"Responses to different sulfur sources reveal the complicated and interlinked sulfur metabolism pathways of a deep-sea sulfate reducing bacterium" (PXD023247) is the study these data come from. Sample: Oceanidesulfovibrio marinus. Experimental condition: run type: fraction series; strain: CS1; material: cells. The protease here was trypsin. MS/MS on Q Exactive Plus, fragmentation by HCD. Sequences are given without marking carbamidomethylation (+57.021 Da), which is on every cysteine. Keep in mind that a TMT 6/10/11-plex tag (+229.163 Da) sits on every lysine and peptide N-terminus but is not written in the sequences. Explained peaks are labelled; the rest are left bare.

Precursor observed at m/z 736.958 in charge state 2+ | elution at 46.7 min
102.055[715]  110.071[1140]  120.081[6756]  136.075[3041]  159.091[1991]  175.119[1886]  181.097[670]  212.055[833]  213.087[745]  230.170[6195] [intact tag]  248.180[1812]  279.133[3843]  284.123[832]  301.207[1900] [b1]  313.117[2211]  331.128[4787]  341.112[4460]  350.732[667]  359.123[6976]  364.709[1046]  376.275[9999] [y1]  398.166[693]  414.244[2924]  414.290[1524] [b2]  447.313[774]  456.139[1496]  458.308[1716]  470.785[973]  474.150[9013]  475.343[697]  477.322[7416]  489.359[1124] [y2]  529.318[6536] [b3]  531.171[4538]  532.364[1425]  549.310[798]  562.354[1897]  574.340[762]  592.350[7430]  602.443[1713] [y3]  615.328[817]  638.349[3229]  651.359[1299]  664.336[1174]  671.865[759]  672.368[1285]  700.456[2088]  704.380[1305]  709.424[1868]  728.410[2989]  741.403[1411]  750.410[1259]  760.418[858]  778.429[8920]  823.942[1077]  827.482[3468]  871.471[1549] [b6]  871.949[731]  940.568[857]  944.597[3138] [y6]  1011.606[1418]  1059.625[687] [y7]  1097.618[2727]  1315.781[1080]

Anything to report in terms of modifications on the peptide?
No, there is none to report.

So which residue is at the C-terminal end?
Lysine, i.e. K.

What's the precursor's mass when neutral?
1471.901 Da, i.e. (m/z − 1.00728) × 2.

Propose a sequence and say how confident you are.
ALDNLDILK (firm, 99%)

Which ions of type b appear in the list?
b1, b2, b3 and b6.

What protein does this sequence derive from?
Cell shape-determining protein MreB (mreB, A0A6P1ZK34), residues 332 to 340.

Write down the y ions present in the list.
y1, y2, y3, y6 and y7.

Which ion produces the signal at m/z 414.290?
Peak m/z 414.290 -> b2: the first 2 residues (AL), charge 1+.